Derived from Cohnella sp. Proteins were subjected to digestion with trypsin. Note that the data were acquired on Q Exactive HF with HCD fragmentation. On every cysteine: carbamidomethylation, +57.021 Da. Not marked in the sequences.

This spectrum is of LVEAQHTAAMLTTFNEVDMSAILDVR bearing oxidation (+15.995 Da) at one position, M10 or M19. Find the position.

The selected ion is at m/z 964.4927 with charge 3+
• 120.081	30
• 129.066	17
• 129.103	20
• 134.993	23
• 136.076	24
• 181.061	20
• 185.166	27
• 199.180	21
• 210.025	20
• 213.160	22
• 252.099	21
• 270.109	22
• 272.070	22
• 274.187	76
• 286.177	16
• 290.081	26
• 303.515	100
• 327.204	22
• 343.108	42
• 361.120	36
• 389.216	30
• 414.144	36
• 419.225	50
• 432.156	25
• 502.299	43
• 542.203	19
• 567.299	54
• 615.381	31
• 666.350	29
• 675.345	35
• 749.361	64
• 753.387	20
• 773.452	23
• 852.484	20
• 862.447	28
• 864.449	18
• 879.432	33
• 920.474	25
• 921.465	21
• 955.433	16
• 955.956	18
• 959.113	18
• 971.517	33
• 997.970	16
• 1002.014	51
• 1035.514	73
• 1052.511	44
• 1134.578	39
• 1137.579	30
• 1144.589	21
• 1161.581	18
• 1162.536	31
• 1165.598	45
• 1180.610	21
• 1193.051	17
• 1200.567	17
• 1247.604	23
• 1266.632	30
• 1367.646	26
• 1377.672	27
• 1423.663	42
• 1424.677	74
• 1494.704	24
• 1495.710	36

The answer is M19, corresponding to LVEAQHTAAMLTTFNEVDM(ox)SAILDVR. The observation of y9 at 1035.514, b10 at 1052.511 and b11 at 1165.598 is consistent with M19 and inconsistent with M10.

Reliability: 0.90
Identified fragments:
mz,ion
120.081,imm. F
185.166,a2
213.160,b2
274.187,y2
389.216,y3
502.299,y4
615.381,y5
675.345,b13-H2O++
749.361,b14-NH3++
773.452,y7
879.432,b16++
920.474,y8
921.465,b9
971.517,y9-CH4SO
1035.514,y9
1052.511,b10
1134.578,y10
1165.598,b11
1266.632,b12
1377.672,y12